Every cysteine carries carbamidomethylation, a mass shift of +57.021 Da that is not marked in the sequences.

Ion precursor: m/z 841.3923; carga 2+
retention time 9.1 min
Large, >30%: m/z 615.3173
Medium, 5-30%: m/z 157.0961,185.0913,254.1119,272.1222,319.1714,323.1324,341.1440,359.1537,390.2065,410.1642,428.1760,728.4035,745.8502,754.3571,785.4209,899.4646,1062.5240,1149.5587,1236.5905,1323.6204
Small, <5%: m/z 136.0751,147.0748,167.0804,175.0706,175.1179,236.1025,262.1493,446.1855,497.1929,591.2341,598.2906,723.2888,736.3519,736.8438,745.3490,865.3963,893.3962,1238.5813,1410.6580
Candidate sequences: {"SSPSSSSYNGLPQAGSR": "confident"}
Precursor error: -0.2 ppm | Matched intensity: 88% | Cleavages seen: 14 of 16 | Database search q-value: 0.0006 | Protein match: RRM domain-containing protein (DDB_G0275365, Q553T2)
Ion assignments: 136.0751 -> Imm-Y, 147.0748 -> a(2), 157.0961 -> int. SP-CO, 167.0804 -> int. SP-H2O, 175.0706 -> b(2), 175.1179 -> y(1), 185.0913 -> int. SP, 254.1119 -> b(3)-H2O, 262.1493 -> y(2), 272.1222 -> b(3), 319.1714 -> y(3), 341.1440 -> b(4)-H2O, 359.1537 -> b(4), 390.2065 -> y(4), 428.1760 -> b(5)-H2O, 446.1855 -> b(5), 598.2906 -> y(6)-NH3, 615.3173 -> y(6), 728.4035 -> y(7), 745.3490 -> y(15)-H2O++, 754.3571 -> y(15)++, 785.4209 -> y(8), 899.4646 -> y(9), 1062.5240 -> y(10), 1149.5587 -> y(11), 1236.5905 -> y(12), 1323.6204 -> y(13), 1410.6580 -> y(14)

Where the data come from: Species listed for the study: Dictyostelium discoideum and Salmonella enterica subsp. enterica serovar Typhimurium str. 14028S. Conditions of this sample: fraction: gel slice 4. Digestion enzyme: trypsin. For these measurements the instrument was Q Exactive and fragmentation was done by HCD.